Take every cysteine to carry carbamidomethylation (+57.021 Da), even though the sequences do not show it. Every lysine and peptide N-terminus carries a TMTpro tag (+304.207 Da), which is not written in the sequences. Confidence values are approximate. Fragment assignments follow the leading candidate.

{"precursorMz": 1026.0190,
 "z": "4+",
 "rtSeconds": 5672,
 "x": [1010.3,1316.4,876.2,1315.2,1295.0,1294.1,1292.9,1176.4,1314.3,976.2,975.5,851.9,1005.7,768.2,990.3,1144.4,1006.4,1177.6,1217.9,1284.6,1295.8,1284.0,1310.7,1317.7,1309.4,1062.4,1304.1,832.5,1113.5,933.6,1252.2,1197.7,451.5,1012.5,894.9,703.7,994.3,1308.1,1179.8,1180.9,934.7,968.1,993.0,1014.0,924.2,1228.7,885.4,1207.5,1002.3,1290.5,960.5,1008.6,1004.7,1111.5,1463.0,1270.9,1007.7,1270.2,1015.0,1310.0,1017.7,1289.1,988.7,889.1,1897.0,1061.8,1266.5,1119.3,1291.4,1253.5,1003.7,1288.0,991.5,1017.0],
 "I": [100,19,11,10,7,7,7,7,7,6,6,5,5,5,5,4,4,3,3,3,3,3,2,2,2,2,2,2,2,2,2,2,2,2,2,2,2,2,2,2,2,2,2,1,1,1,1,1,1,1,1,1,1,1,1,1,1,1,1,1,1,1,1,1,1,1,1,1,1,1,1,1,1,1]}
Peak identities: 1113.5: y(4) | 768.2: y(7)++ | 876.2: y(9)++ | 990.3: y(11)++ | 851.9: y(15)+++ | 1176.4: b(16)++ | 1284.0: b(18)++
Peptide matches:
1. LM[+15.9949]QQLQDLEECREELDTDEYEETKK, 99%
PTMs: oxidation on M2
Mass error: +2.0 ppm
Share of listed intensity explained: 12%
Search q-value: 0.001
Protein: Protein LZIC (LZIC, Q8WZA0)
Location: 23-47
Organism: Homo sapiens
Measured neutral mass: 4100.047 Da
Stretches of unproven order: L1-E10, C11-E14, L15-D16, T17-D18, E19-E21, E22-K25

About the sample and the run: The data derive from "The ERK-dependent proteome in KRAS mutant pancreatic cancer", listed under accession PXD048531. The sample material stems from Homo sapiens. The sample: material: cultured cells; health: pancreatic ductal adenocarcinoma (KRAS mutant); extract: total peptides (global proteome); multiplexed conditions: SCH772984 1 uM vs vehicle (DMSO), 1 h and 24 h; fraction: 8. The proteins underwent trypsin digestion. How were the spectra acquired? On Orbitrap Fusion Lumos, using CID. Fragment m/z values are accurate only to about 0.5.